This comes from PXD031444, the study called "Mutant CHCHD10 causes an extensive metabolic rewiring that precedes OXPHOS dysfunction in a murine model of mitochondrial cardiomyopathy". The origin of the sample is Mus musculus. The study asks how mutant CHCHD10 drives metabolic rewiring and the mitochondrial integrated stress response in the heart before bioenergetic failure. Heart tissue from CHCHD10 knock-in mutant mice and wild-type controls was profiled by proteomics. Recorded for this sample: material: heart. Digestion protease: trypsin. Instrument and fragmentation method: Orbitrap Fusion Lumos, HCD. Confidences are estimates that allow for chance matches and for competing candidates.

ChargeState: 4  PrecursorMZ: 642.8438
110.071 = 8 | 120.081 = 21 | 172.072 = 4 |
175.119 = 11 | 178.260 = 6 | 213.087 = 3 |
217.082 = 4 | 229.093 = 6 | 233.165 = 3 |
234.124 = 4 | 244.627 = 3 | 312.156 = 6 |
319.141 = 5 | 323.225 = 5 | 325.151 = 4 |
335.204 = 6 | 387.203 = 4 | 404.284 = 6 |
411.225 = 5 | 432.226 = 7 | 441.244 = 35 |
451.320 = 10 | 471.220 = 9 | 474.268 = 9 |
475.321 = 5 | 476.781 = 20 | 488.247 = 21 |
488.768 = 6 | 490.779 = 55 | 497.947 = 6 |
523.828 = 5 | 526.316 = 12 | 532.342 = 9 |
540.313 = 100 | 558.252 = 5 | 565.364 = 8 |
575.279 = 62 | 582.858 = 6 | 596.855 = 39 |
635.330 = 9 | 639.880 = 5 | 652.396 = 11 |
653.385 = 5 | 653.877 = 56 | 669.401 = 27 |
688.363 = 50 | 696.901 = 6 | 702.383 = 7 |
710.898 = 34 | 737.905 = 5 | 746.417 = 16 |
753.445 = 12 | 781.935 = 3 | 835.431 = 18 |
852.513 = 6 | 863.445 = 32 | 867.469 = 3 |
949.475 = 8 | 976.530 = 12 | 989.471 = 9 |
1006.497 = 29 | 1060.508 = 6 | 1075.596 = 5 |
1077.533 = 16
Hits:
* [+304.2071]-VAGHPDVVINNAAGNFISPSER [high]
Modifications: a TMTpro tag on the N-terminus
Calculated monoisotopic mass: 2567.3417 Da
Precursor mass error: +1.7 ppm
Intensity explained: 78%
Source protein: 2,4-dienoyl-CoA reductase [(3E)-enoyl-CoA-producing], mitochondrial (Decr1, Q9CQ62)
Assignments: 540.31 b8^2; 575.28 y5; 653.88 b10^2; 490.78 b7^2; 688.36 y6; 596.86 b9^2; 441.24 b6^2; 710.90 b11^2; 1006.50 y9; 669.40 b4; 120.08 imm(F); 488.25 y4; 835.43 y7; 746.42 b12^2; 1077.53 y10; 175.12 y1; 471.22 y4-NH3; 532.34 b3; 989.47 y9-NH3; 949.48 y8; 110.07 imm(H); 702.38 b11-NH3^2; 432.23 GNFI internal; 1060.51 y10-NH3; 335.20 b4^2; 229.09 NN internal; 404.28 b1; 312.16 PDV internal; 475.32 b2; 558.25 y5-NH3; 737.91 b12-NH3^2; 411.23 PDVV internal; 319.14 GNF internal; 217.08 SE internal; 172.07 GN internal; 244.63 y4^2; 213.09 PD internal; 781.94 b13^2; 867.47 b15^2
Probable second peptide in the scan: [+304.2071]-SGGELDIVVTSNK[+304.2071] (3+), giving 451.32 y1; 565.36 y2; 635.33 b4; 652.40 y3; 753.45 y4; 852.51 y5; 863.45 b6; 976.53 b7; 1075.60 b8